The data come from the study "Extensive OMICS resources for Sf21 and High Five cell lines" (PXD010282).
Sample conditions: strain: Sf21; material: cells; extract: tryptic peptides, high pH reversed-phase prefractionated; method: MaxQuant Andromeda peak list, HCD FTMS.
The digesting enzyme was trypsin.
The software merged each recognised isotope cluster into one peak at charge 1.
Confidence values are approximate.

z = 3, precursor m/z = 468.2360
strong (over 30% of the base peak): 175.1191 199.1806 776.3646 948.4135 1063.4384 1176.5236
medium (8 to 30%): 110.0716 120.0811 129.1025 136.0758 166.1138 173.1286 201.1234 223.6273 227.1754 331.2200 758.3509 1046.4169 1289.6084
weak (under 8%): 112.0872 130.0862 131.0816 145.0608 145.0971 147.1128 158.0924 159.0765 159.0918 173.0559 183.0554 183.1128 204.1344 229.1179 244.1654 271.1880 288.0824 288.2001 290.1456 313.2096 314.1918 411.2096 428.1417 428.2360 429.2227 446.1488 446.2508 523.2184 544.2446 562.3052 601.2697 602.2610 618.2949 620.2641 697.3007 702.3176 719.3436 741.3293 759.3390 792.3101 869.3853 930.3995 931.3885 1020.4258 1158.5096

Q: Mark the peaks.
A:
- y7, 776.3646
- a2, 199.1806
- y9, 948.4135
- y11, 1176.5236
- y1, 175.1191
- y10, 1063.4384
- y2, 331.2200
- b2, 227.1754
- y3^2+, 223.6273
- y2^2+, 166.1138
- ID-28 internal, 201.1234
- y10-17, 1046.4169
- y7-18, 758.3509
- y12, 1289.6084
- ID internal, 229.1179
- y9-18, 930.3995
- y5-17, 601.2697
- y2-18, 313.2096
- y7-17, 759.3390
- DG internal, 173.0559
- immonium R-17, 112.0872
- y3, 446.2508
- y11-18, 1158.5096
- y5, 618.2949
- y2-17, 314.1918
- GT internal, 159.0765
- y9-17, 931.3885
- y6, 719.3436
- y3-17, 429.2227
- y4-17, 544.2446
- DGD internal, 288.0824
- y3-18, 428.2360
- y10-18^2+, 523.2184
- y6-17, 702.3176
- GT-28 internal, 131.0816
- y1-17, 158.0924
- DG-28 internal, 145.0608

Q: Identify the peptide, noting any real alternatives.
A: {"LLIDGDGTGDDRR": "99%"}

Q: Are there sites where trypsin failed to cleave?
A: 1 found, after R12.

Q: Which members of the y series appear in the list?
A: y1, y2, y3, y5, y6, y7, y9, y10, y11 and y12.

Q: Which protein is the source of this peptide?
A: SFRICE_012792 (LOC118276220, A0A2H1VT37, Spodoptera frugiperda), residues 11 to 23; it is shared, with other genes numbering 1.

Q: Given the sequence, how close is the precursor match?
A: A theoretical m/z of 468.2355 puts the error at +1.0 ppm.